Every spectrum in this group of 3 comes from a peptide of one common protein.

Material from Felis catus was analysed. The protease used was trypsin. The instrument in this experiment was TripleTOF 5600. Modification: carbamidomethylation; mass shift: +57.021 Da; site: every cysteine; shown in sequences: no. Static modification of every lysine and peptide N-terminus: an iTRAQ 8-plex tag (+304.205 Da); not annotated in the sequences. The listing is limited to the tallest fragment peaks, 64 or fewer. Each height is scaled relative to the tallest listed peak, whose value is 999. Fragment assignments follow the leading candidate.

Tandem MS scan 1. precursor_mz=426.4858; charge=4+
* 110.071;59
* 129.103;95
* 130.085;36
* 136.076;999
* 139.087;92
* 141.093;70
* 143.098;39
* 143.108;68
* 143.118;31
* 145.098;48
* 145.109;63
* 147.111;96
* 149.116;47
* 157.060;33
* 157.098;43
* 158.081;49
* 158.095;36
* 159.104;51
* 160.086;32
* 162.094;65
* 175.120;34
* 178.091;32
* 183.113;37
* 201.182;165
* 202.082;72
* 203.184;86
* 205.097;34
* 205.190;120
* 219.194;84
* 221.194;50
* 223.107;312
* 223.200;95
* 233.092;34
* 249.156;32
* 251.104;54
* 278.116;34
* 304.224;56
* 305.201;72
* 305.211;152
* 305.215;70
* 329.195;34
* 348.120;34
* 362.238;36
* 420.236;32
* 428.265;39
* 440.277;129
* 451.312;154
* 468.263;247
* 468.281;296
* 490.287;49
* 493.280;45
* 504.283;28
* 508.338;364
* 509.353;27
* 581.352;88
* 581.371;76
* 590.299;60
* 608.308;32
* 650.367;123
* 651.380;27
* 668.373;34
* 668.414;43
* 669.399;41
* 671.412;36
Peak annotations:
| m/z | ion |
|---|---|
| 136.08 | immonium Y |
| 305.21 | tag ion |
| 440.28 | a1 |
| 451.31 | y1 |
| 468.28 | b1 |
| 508.34 | y2 |
| 581.35 | b2 |
| 671.41 | y3 |
Possible identities:
1. YISYNSYGK | 0.99

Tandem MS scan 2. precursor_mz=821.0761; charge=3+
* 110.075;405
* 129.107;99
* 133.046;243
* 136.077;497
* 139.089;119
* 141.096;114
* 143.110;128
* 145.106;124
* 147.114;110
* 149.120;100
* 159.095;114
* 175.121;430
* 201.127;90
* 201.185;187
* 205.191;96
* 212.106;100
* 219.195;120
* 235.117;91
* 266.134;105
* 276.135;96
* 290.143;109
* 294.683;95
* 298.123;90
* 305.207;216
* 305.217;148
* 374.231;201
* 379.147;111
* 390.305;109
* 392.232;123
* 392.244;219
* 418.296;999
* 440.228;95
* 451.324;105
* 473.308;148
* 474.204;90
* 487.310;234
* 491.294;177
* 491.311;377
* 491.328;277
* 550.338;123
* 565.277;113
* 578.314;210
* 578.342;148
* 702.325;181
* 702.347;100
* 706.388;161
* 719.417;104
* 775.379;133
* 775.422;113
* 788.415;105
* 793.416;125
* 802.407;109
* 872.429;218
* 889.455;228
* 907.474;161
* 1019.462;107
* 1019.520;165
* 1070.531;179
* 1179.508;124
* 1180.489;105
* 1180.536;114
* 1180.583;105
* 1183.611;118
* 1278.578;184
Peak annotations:
| m/z | ion |
|---|---|
| 136.08 | immonium Y |
| 175.12 | y1 |
| 290.14 | y2 |
| 392.24 | b1 |
| 473.31 | b2-H2O |
| 491.31 | b2 |
| 565.28 | y4 |
| 702.33 | y5 |
| 719.42 | b4 |
| 788.42 | b5-H2O |
| 872.43 | y7 |
| 889.46 | b6-H2O |
| 907.47 | b6 |
| 1019.52 | y8 |
| 1070.53 | b7 |
| 1179.51 | y9 |
| 1183.61 | b8 |
| 1278.58 | y10 |
Possible identities:
1. SVPMSTYLVCFAVHQFDR | 0.99

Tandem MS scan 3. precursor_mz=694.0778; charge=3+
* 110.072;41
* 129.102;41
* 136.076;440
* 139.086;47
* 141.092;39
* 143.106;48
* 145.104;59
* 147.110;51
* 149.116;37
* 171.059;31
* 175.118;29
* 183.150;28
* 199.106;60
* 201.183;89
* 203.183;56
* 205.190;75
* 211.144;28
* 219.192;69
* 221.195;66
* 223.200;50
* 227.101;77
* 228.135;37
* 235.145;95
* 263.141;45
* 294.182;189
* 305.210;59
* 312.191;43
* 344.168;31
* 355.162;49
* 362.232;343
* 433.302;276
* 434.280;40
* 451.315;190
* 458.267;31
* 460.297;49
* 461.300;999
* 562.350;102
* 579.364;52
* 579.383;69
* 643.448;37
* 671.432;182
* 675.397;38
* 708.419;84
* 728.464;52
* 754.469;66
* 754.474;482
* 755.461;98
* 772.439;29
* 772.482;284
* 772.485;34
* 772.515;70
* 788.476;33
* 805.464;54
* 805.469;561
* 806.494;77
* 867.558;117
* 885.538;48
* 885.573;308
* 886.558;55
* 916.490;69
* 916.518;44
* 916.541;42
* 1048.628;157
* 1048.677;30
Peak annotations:
| m/z | ion |
|---|---|
| 136.08 | immonium Y |
| 183.15 | int(PL-CO) |
| 199.11 | int(PE-CO) |
| 211.14 | int(PL) |
| 227.10 | int(PE) |
| 228.14 | int(VQ) |
| 294.18 | int(PLT-H2O) |
| 305.21 | tag ion |
| 312.19 | int(PLT) |
| 355.16 | int(QPE) |
| 362.23 | b1 |
| 433.30 | a2 |
| 451.32 | y1 |
| 458.27 | y5-H2O 2+ |
| 461.30 | b2 |
| 562.35 | y2-NH3 |
| 671.43 | b4 |
| 708.42 | y3 |
| 754.47 | b5-H2O |
| 772.49 | b5 |
| 805.47 | y4 |
| 867.56 | b6-H2O |
| 885.57 | b6 |
| 1048.63 | b7 |
Possible identities:
1. GVPLTIYVQPEQK | 0.99

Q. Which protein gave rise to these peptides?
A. Aminopeptidase (ENPEP, A0ABI7YXB6).

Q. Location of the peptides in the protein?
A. SVPMSTYLVCFAVHQFDR (274-291), GVPLTIYVQPEQK (299-311), YISYNSYGK (851-859).

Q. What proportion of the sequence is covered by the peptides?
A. 40 of 952 residues (4%).